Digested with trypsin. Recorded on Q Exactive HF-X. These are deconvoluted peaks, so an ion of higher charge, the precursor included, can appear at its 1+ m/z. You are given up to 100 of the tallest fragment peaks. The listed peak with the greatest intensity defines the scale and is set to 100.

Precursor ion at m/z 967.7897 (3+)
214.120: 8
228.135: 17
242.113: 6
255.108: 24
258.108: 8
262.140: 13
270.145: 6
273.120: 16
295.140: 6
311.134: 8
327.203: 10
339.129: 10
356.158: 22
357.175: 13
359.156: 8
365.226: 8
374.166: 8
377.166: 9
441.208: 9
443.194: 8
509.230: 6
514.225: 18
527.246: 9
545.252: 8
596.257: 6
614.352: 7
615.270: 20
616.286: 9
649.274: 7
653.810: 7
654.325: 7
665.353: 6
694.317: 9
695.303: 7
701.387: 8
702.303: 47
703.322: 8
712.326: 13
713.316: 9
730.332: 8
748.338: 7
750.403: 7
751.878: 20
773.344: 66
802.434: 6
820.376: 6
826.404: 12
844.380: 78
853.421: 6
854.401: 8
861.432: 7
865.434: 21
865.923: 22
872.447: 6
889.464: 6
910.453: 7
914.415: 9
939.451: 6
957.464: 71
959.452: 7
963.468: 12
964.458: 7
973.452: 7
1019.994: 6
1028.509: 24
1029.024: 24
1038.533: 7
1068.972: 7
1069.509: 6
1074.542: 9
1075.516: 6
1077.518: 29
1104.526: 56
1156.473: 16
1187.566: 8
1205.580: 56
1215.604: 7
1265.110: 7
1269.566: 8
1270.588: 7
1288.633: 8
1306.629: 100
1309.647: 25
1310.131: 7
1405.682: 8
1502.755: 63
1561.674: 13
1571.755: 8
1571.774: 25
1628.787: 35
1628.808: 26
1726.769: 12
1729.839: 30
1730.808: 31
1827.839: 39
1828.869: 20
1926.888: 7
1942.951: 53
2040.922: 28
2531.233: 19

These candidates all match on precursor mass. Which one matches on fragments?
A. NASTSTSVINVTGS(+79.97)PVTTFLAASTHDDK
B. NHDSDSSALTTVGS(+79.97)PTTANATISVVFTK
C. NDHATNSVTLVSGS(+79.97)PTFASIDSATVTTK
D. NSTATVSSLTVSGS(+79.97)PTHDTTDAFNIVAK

Option A, NASTSTSVINVTGS(+79.97)PVTTFLAASTHDDK.

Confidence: 98%
Fragment ions: 262.140 [y2], 377.166 [y3], 514.225 [y4], 615.270 [y5], 702.303 [y6], 773.344 [y7], 844.380 [y8], 957.464 [y9], 1104.526 [y10], 1205.580 [y11], 1306.629 [y12], 653.810 [y12^2+], 1405.682 [y13], 1502.755 [y14], 751.878 [y14^2+], 1726.769 [y16], 1827.839 [y17], 914.415 [y17^2+], 1926.888 [y18], 2040.922 [y19], 1077.518 [y20^2+], 273.120 [b3], 374.166 [b4], 649.274 [b7], 748.338 [b8], 861.432 [b9], 1074.542 [b11], 359.156 [y3-H2O], 939.451 [y9-H2O], 1187.566 [y11-H2O], 1288.633 [y12-H2O], 1571.774 [y15-H3PO4], 1628.787 [y16-H3PO4], 1729.839 [y17-H3PO4], 865.434 [y17-H3PO4^2+], 1942.951 [y19-H3PO4], 1028.509 [y20-H3PO4^2+], 2531.233 [y25-H3PO4], 1309.647 [y26-H3PO4^2+], 255.108 [b3-H2O], 356.158 [b4-H2O], 443.194 [b5-H2O], 730.332 [b8-H2O], 214.120 [internal-NV], 228.135 [internal-IN], 327.203 [internal-VIN]